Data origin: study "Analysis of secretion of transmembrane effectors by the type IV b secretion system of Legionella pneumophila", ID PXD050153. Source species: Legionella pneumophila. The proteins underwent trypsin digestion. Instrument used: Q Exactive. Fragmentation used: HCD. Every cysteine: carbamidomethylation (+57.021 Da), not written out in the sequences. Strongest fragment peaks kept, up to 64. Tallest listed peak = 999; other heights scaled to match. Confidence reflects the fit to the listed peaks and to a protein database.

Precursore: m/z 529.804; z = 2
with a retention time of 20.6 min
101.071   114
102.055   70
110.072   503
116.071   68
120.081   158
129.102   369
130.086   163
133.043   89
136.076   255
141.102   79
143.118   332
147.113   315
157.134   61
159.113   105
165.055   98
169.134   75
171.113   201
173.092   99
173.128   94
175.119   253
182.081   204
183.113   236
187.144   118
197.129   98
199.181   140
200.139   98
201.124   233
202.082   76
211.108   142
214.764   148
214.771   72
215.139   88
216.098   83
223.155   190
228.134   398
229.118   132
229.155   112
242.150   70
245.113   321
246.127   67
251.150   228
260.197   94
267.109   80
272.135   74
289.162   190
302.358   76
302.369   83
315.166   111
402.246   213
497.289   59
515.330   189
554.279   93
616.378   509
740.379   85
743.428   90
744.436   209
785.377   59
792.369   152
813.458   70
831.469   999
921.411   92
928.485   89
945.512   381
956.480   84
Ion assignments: 175.119: y1 +R, 289.162: y2 +N, 402.246: y3 +L, 515.330: y4 +L, 616.378: y5 +T, 744.436: y6 +Q, 831.469: y7 +S, 945.512: y8 +N, 228.134: b2 +IN, 315.166: b3 +S, 272.135: y2-NH3, 813.458: y7-H2O, 928.485: y8-NH3, 211.108: b2-NH3, 200.139: a2, 101.071: Q immonium
Potential peptides:
- INSQTLLNR | 99%
Mods: none | Intensity explained: 37% | Bond coverage: 8 of 8 | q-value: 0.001 | Stretches of unproven order: none